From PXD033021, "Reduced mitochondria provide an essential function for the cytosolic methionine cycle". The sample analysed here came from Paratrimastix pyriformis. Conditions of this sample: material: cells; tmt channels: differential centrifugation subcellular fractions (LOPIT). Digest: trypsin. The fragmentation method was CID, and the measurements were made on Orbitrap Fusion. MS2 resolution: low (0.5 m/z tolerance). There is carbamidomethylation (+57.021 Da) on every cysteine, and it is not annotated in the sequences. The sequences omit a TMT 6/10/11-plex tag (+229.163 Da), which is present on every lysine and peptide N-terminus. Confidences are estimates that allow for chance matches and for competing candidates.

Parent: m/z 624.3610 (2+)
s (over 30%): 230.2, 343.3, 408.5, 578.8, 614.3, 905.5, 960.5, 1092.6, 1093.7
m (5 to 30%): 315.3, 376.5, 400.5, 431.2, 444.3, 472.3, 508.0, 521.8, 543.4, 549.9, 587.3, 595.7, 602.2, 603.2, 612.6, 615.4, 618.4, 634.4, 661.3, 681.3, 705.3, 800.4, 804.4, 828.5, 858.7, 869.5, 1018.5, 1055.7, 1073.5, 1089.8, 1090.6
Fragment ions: 634.4 y4 | 705.3 y5 | 804.4 y6 | 905.5 y7 | 343.3 b1 | 444.3 b2 | 543.4 b3 | 614.3 b4 | 800.4 b5 | 960.5 b6 | 1073.5 b7 | 431.2 y3-NH3 | 315.3 a1
Shortlist:
1) ITVAWCIR, 99%
Elemental formula: C54[13C]4H95N14[15N]O13S
Theoretical neutral mass: 1246.7059 Da
Precursor mass error: +1.2 ppm
Measured neutral mass: 1246.707 Da